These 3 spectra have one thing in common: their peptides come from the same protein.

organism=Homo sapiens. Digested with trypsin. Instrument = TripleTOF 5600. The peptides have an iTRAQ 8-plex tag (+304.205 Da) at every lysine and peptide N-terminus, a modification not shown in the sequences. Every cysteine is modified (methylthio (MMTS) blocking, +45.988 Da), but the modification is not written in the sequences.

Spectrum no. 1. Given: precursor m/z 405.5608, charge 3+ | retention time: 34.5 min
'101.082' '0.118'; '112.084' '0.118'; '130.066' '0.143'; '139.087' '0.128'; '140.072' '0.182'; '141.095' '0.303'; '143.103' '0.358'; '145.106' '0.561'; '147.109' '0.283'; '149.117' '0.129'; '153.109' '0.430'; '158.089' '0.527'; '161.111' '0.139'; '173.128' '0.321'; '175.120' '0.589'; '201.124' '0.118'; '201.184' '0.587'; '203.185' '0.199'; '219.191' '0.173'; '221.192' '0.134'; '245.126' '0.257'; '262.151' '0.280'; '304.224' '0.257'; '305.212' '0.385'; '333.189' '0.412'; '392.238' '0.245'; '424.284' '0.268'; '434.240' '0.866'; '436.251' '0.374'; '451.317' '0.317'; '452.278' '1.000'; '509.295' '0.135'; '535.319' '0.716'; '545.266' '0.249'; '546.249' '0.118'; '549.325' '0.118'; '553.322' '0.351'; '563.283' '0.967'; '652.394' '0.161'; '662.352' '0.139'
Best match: FTVETASR
Confidence: very high
Annotation: 175.120 is y1 +R | 262.151 is y2 +S | 333.189 is y3 +A | 434.240 is y4 +T | 563.283 is y5 +E | 662.352 is y6 +V | 452.278 is b1 +F | 553.322 is b2 +T | 652.394 is b3 +V | 158.089 is y1-17 | 245.126 is y2-17 | 545.266 is y5-18 | 546.249 is y5-17 | 535.319 is b2-18 | 424.284 is a1 | 173.128 is int(TV-28) | 201.124 is int(TV) | 305.212 is tag ion

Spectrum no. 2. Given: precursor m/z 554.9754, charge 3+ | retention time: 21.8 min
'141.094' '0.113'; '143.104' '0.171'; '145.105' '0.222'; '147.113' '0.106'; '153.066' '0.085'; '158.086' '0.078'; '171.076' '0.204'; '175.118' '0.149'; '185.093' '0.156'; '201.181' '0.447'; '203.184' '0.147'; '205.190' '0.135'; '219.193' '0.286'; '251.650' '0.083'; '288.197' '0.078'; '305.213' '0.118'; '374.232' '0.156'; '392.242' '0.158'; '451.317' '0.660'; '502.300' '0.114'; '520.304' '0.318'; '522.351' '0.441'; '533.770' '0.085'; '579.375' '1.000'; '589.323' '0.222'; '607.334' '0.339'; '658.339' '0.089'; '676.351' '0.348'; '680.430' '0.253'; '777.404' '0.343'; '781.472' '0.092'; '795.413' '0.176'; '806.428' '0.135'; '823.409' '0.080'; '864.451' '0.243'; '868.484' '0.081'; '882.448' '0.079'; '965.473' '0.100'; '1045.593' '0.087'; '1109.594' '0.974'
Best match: SQSSTSTTGAK
Confidence: very high
Annotation: 451.317 is y1 +K | 522.351 is y2 +A | 579.375 is y3 +G | 680.430 is y4 +T | 781.472 is y5 +T | 392.242 is b1 +S | 520.304 is b2 +Q | 607.334 is b3 +S | 795.413 is b5 +ST | 882.448 is b6 +S | 502.300 is b2-18 | 589.323 is b3-18 | 676.351 is b4-18 | 777.404 is b5-18 | 965.473 is b7-18 | 305.213 is tag ion

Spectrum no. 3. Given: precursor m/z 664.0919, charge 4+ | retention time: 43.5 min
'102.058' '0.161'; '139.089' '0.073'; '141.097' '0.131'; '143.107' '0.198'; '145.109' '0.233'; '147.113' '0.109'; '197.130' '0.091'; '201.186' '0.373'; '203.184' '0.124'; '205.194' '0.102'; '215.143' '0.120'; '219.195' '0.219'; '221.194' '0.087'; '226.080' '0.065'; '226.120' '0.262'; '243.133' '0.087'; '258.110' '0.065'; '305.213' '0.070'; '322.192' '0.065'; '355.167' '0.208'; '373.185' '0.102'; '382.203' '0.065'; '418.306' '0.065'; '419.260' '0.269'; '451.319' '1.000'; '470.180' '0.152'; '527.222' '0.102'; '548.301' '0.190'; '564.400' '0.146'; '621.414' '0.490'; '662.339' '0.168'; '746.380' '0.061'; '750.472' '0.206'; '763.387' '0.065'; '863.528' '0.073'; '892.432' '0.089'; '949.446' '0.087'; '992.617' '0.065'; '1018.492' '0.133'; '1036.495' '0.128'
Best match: NENTEGSPQEDGVELEGLK
Confidence: very high
Annotation: 451.319 is y1 +K | 564.400 is y2 +L | 621.414 is y3 +G | 750.472 is y4 +E | 419.260 is b1 +N | 548.301 is b2 +E | 662.339 is b3 +N | 763.387 is b4 +T | 892.432 is b5 +E | 949.446 is b6 +G | 1036.495 is b7 +S | 1018.492 is b7-18 | 226.120 is int(PQ) | 243.133 is int(EL) | 258.110 is int(QE) | 305.213 is tag ion

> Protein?
DNA topoisomerase 2-alpha (TOP2A, P11388).